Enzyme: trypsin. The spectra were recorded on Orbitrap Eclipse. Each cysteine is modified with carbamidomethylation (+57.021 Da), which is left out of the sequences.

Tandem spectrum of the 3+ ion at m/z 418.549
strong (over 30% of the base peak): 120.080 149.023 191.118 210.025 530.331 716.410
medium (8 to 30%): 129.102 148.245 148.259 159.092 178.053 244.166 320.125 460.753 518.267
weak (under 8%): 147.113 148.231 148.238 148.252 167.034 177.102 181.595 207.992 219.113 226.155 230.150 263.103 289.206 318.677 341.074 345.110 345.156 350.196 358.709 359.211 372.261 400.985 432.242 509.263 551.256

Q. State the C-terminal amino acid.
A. Lysine, K.

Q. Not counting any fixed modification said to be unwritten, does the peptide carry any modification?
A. No modifications to list.

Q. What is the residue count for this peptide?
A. 11 residues.

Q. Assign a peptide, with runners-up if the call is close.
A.
1. AFDGFWGTKPK (0.99)

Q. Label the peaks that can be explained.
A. 147.113 (y1), 244.166 (y2), 372.261 (y3), 530.331 (y5), 716.410 (y6), 358.709 (y6^2), 432.242 (y7^2), 460.753 (y8^2), 518.267 (y9^2), 219.113 (b2), 129.102 (y1-H2O), 226.155 (y2-H2O), 350.196 (y6-NH3^2), 509.263 (y9-H2O^2), 191.118 (a2), 230.150 (int TK), 263.103 (int FD), 320.125 (int FDG), 345.156 (int WGT), 120.080 (F immonium), 159.092 (W immonium)

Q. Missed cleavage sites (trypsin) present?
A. No site was missed.

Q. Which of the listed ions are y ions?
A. y1, y2, y3, y5, y6, y7, y8 and y9.

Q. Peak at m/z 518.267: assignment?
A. m/z: 518.267 | Ion: y9^2 | Description: the last 9 residues (DGFWGTKPK), charge 2+

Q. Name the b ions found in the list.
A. b2.